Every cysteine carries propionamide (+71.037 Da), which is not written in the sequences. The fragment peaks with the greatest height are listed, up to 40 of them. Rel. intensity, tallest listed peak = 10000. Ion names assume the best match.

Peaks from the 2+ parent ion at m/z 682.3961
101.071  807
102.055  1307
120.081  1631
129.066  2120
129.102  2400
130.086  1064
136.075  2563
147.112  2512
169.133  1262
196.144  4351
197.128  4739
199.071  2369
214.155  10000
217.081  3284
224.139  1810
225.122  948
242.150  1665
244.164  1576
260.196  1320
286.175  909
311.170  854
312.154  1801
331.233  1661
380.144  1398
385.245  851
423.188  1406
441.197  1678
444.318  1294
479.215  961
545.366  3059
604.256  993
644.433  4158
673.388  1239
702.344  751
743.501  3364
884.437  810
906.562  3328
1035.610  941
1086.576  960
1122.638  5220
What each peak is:
147.11  y1
260.20  y2
331.23  y3
444.32  y4
545.37  y5
644.43  y6
743.50  y7
906.56  y8
1035.61  y9
1122.64  y10
242.15  b2
129.10  y1-H2O
130.09  y1-NH3
224.14  b2-H2O
225.12  b2-NH3
311.17  b3-H2O
312.15  b3-NH3
441.20  b4-NH3
604.26  b5-NH3
702.34  b6-H2O
1086.58  b10-H2O
101.07  a1
214.16  a2
673.39  precursor-H2O^2
199.07  internal SE-H2O
217.08  internal SE
286.18  internal TLA
380.14  internal SEY
385.25  internal VTLA
479.22  internal SEYV
102.06  imm. E
136.08  imm. Y
Candidate peptides:
#1 QISEYVVTLALK	confident
Modified residues: none
Theoretical neutral mass: 1362.7759 Da
Precursor mass error: +1.3 ppm
Precursor neutral mass: 1362.778 Da
Order taken from the database: Q1-I2

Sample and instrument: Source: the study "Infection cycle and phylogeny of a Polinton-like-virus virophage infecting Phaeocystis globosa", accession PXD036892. The sample: method: Q Exactive HF. enzyme=trypsin. Fragmentation technique: HCD.